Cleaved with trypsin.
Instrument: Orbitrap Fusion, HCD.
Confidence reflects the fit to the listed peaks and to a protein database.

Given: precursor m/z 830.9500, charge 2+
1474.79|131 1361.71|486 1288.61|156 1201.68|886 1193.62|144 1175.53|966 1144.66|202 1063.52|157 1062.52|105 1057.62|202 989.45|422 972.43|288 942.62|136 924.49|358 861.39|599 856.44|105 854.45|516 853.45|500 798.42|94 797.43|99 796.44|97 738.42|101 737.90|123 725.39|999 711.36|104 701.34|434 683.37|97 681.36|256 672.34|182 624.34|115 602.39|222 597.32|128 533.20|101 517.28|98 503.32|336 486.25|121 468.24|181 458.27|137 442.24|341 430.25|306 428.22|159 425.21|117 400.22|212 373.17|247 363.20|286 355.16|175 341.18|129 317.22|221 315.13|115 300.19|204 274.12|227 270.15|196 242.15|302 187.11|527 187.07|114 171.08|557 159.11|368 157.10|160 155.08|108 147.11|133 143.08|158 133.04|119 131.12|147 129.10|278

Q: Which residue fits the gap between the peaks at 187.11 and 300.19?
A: The match is leucine or isoleucine (L/I): gap 113.08, residue mass 113.08.

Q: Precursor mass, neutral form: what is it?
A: Subtract 1.00728 from the m/z and multiply the result by 2: 1659.885 Da.

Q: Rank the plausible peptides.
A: SVLC[Carbamidomethyl]GSDIQVVSVGIK
Reliability: 99%

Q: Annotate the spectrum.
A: [(129.10, "y1-18"), (133.04, "immonium C(cam)"), (147.11, "y1"), (159.11, "a2"), (187.11, "b2"), (300.19, "b3"), (317.22, "y3"), (373.17, "int GSDI"), (503.32, "y5"), (602.39, "y6"), (681.36, "y13^2"), (737.90, "y14^2"), (1057.62, "y10"), (1144.66, "y11"), (1201.68, "y12"), (1361.71, "y13"), (1474.79, "y14")]